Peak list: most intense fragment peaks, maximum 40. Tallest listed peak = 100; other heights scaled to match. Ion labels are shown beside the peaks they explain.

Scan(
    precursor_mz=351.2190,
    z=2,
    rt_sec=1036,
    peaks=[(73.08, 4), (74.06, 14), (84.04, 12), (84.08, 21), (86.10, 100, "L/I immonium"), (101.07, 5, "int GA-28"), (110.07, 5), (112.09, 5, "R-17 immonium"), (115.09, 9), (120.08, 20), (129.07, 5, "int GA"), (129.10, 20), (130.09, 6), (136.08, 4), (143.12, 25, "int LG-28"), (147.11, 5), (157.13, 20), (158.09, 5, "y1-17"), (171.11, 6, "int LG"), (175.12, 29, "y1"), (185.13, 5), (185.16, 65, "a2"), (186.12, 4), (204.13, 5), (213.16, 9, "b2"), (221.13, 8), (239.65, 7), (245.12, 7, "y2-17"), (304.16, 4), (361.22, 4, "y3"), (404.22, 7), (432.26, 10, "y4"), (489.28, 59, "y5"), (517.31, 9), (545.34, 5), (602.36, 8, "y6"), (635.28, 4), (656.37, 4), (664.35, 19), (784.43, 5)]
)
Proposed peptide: VLGAVSR (almost certain)
Molecular formula: C30H56N10O9 | Calculated mass: 700.4232 Da | Error: +0.4 ppm | Explained intensity: 60% | Cleavages seen: 5 of 6 | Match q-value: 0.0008 | Protein match: Phosphate acetyltransferase (pta, A0A0B6AW92) | Residues: 29-35 | Protein's organism: Priestia megaterium | Observed mass: 700.423 Da | Residues the ladder does not order: V5-S6

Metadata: Sample origin: Priestia megaterium NBRC 15308 = ATCC 14581. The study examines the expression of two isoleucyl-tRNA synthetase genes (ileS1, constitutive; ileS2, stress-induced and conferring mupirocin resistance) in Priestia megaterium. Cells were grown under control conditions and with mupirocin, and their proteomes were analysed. The sample: strain: NBRC 15308 (ATCC 14581). The protein sample was treated with trypsin for digestion. Data acquired on Q Exactive.